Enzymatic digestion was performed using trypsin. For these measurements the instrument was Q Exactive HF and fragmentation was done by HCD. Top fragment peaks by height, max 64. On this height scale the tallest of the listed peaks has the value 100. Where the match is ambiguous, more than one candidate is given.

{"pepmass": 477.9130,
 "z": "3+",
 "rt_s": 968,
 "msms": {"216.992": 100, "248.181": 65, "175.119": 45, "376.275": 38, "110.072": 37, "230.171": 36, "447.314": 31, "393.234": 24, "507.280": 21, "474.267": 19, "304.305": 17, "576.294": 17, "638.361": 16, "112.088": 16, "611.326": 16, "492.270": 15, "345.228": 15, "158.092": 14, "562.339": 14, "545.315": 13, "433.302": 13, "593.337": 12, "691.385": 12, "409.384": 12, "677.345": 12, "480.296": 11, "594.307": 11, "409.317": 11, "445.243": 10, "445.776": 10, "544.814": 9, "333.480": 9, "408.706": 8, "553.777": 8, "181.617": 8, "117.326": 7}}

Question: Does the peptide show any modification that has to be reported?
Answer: Yes, this peptide carries a TMT 6/10/11-plex tag on the N-terminus, oxidation on M4 and a TMT 6/10/11-plex tag on K8.

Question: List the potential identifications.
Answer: (+229.16)-YNSM(+15.99)EDAK(+229.16) [99%]

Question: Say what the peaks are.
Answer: 230.171 = intact tag, 376.275 = y1, 393.234 = b1, 447.314 = y2, 507.280 = b2, 545.315 = y3-NH3, 562.339 = y3, 576.294 = b3-H2O, 594.307 = b3, 677.345 = b4-CH4SO, 691.385 = y4

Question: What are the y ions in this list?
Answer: y1, y2, y3 and y4.

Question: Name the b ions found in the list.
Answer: b1, b2 and b3.

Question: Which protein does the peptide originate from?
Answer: protein disulfide-isomerase (Txndc5, A0ABK0M279), residues 107 to 114.

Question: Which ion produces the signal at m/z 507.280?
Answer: At m/z 507.280: b2, corresponding to the first 2 residues (YN), charge 1+.